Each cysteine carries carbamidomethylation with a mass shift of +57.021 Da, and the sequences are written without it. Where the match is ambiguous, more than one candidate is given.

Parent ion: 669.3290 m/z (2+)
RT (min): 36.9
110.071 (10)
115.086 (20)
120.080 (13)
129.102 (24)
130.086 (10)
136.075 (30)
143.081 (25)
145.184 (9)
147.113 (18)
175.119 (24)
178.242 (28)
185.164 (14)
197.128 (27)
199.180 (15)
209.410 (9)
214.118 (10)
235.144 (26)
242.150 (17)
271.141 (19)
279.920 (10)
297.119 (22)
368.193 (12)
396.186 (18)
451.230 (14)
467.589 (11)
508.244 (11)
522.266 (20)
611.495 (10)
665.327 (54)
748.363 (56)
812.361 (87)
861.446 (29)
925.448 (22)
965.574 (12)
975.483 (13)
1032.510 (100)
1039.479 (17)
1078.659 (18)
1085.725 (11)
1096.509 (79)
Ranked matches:
* AAVGNIM(+15.99)E(+14.02)AFER	fairly confident, 90%
Modifications: oxidation on M7 and methylation on E8 | Chemical formula: C57H92N16O19S | Error: -0.8 ppm | Intensity explained: 64% | Bonds covered: 9 of 11 | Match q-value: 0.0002 | Measured neutral mass: 1336.643 Da
Peak annotations: y1 175.119 | y3 451.230 | y4 522.266 | y5 665.327 | y6 812.361 | y7 925.448 | y8 1039.479 | y9 1096.509 | b2 143.081 | b3 242.150 | y6-64 748.363 | y7-64 861.446 | y8-64 975.483 | y9-64 1032.510 | b5-17 396.186 | a2 115.086 | internal-VGN 271.141 | F immonium 120.080

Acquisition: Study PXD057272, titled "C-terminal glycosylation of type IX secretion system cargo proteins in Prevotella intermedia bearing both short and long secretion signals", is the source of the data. The material is from Prevotella intermedia ATCC 25611 = DSM 20706. Conditions of this sample: strain: ATCC 25611; medium: brain-heart infusion and tryptic soy broth with hemin, vitamin K and cysteine; time: 24 h growth. Enzymatic digestion was performed using trypsin. Spectra were acquired on Orbitrap Fusion Lumos.